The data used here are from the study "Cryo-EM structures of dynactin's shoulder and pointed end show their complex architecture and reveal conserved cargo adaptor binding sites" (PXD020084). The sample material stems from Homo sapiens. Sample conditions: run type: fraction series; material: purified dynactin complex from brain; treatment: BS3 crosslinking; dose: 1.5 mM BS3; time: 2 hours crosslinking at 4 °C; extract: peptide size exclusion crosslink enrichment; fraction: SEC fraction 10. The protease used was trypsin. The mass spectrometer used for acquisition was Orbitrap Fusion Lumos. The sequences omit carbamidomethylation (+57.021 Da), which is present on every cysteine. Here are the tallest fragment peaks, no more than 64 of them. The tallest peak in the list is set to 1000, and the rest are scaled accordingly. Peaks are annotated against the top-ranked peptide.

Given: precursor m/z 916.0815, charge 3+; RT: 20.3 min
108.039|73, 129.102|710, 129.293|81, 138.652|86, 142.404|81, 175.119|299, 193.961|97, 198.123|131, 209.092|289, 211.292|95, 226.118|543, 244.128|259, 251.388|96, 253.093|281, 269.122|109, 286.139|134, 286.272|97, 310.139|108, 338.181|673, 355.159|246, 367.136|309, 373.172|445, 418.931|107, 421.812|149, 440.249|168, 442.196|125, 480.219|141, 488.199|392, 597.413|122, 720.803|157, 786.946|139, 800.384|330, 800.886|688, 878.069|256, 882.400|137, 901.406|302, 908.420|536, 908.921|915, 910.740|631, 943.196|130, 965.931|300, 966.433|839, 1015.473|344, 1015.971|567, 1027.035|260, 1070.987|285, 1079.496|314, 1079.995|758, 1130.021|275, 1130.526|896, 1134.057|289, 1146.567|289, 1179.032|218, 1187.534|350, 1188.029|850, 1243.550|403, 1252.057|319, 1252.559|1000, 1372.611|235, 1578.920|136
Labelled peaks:
m/z 175.119: y1
m/z 226.118: b2-H2O
m/z 244.128: b2
m/z 338.181: y2
m/z 355.159: b3-H2O
m/z 373.172: b3
m/z 442.196: y7-H2O²⁺
m/z 488.199: b4
m/z 800.384: y13²⁺
m/z 901.406: y7
m/z 908.420: y15²⁺
m/z 908.921: y15²⁺ 13C
m/z 965.931: y16²⁺
m/z 1015.473: y17²⁺
m/z 1015.971: y17²⁺ 13C
m/z 1070.987: y18-NH3²⁺
m/z 1079.496: y18²⁺
m/z 1079.995: y18²⁺ 13C
m/z 1130.021: y19²⁺
m/z 1179.032: y20-NH3²⁺
m/z 1187.534: y20²⁺
m/z 1188.029: y20²⁺ 13C
m/z 1243.550: y21-NH3²⁺
m/z 1252.057: y21²⁺
m/z 1372.611: y11
Candidates, best first:
* DKEDTQVDSEARPMKDETFGEYR (very high)
Modifications: none
Theoretical neutral mass: 2745.2188 Da
Error: +1.4 ppm
Explained intensity: 52%
From protein: Neural cell adhesion molecule L1 (L1CAM, P32004)
Location: 1155-1177